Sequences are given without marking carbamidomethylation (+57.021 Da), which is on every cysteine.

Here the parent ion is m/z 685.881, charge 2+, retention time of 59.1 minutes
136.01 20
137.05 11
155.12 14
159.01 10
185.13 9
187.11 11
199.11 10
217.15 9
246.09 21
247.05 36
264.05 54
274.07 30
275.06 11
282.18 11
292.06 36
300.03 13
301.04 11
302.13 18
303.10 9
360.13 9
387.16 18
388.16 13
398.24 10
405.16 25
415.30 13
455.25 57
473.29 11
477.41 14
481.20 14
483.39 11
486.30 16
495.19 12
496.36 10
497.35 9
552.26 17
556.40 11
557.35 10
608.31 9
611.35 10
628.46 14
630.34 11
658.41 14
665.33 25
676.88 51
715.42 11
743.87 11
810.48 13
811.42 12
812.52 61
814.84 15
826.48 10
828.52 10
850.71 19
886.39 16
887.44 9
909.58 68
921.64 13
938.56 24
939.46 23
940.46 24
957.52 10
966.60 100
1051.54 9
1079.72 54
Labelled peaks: 155.12 -> y1 +K[+8.0142], 302.13 -> y2 +F, 415.30 -> y3 +I, 486.30 -> y4 +A, 628.46 -> y6 +AA, 715.42 -> y7 +S, 812.52 -> y8 +P, 909.58 -> y9 +P, 455.25 -> y9^2, 966.60 -> y10 +G, 1079.72 -> y11 +I, 292.06 -> b2 +QY, 405.16 -> b3 +I, 274.07 -> b2-H2O, 387.16 -> b3-H2O, 938.56 -> b10-H2O, 1051.54 -> b11-H2O, 264.05 -> a2, 676.88 -> parent-H2O^2, 136.01 -> Imm-Y
Proposed sequence: QYIGPPSAAAIFK[+8.0142] [0.99]
Modifications: a heavy SILAC label on K13 | Formula: C59[13C]6H99N13[15N]2O17 | Share of listed intensity explained: 55% | Backbone bonds with an ion: 10 of 12 | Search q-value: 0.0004 | Taxon: Homo sapiens | Precursor neutral mass: 1369.747 Da

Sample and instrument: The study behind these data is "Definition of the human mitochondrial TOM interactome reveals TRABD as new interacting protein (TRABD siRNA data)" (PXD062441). The sample was taken from Homo sapiens. Conditions of this sample: strain: HEK293 Flp-In T-REx; material: whole cell lysate; medium: SILAC DMEM high glucose with 10% dialyzed FBS; time: 72 h after siRNA transfection; silac mix: TRABD siRNA versus non-targeting siRNA. Digest: trypsin. Measured on Orbitrap Ascend (HCD). Fragment masses are of low resolution, good to about 0.5 m/z.